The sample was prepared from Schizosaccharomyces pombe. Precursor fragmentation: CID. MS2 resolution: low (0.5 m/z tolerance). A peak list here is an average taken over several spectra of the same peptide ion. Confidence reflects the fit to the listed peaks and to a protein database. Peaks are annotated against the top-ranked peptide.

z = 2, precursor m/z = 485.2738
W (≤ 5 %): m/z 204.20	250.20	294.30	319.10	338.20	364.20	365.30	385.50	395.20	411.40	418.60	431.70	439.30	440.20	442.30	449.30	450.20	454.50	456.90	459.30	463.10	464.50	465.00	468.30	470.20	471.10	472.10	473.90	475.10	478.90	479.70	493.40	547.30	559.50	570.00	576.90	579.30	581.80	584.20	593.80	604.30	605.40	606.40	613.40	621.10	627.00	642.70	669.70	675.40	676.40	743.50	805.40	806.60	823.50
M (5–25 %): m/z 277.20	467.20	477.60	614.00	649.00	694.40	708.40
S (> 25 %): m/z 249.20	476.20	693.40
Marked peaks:
y3 +AFK: 365.30
y5 +LQ: 606.40
y6 +S: 693.40
y7 +L: 806.60
b2 +YL: 277.20
b3 +S: 364.20
b7: 823.50
y6-H2O: 675.40
b4-H2O: 459.30
a2: 249.20
a4: 449.30
p-H2O 2+: 476.20
y6 isotope: 694.40
Candidate: YLSLQAFK, 99%
Modifications: none; Theoretical neutral mass: 968.5331 Da; Bond coverage: 5 of 7; Protein: Nucleoporin nup120 (nup120, O43044); Species: Schizosaccharomyces pombe